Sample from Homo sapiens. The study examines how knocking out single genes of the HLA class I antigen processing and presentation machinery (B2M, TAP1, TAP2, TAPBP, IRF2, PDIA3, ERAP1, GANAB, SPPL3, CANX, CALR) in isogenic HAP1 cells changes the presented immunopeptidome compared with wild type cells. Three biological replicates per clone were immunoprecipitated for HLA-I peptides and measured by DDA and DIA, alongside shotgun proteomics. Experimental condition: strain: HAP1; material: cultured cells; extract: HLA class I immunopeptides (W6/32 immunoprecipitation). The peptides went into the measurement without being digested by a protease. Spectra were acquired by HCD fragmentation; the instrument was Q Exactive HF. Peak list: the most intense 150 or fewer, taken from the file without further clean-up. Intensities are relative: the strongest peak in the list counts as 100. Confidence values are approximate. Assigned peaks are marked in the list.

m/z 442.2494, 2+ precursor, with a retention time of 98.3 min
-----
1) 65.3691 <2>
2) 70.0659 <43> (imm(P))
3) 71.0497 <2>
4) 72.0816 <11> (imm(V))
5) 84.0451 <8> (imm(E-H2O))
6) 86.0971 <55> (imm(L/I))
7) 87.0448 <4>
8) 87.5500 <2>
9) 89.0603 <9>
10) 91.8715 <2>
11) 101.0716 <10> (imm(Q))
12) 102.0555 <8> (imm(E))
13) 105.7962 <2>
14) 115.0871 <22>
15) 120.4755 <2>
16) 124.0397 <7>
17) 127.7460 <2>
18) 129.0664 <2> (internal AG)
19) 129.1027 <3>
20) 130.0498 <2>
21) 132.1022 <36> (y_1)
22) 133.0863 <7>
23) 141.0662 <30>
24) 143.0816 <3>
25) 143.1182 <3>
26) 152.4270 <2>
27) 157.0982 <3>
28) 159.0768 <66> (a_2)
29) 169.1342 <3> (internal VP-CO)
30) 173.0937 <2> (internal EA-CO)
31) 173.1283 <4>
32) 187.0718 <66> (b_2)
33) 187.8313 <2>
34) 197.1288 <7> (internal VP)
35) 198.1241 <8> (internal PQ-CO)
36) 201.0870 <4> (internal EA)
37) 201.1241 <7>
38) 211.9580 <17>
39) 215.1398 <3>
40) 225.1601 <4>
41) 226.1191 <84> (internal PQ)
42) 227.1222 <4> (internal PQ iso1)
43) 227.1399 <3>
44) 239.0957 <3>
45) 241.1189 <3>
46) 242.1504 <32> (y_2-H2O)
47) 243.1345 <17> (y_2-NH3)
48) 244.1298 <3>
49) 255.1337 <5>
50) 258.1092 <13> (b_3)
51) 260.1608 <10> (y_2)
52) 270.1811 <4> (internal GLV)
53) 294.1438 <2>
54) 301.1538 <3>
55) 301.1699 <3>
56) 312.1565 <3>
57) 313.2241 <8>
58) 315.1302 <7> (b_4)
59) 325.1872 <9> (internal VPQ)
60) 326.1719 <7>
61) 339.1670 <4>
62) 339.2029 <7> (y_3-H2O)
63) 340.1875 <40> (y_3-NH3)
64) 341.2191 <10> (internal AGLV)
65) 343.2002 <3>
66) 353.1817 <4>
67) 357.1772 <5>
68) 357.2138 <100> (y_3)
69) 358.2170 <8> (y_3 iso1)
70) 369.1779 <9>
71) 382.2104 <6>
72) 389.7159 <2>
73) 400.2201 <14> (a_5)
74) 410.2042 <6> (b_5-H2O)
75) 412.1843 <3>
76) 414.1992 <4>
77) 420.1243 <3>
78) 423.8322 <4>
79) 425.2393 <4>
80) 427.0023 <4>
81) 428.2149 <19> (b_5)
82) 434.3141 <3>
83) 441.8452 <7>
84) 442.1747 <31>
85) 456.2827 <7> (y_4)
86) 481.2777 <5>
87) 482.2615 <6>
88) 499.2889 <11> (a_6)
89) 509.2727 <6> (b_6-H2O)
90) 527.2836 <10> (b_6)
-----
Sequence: GEAGLVPQL, 0.99
Modifications: none
Molecular formula: C39H66N10O13
Theoretical neutral mass: 882.4811 Da
Precursor mass error: +3.6 ppm
Intensity explained: 72%
Backbone bonds with an ion: 7 of 8
Protein match: tRNA (34-2'-O)-methyltransferase regulator WDR6 (WDR6, Q9NNW5)
Position in protein: 1024-1032
Species: Homo sapiens
Residues the ladder does not order: G1-E2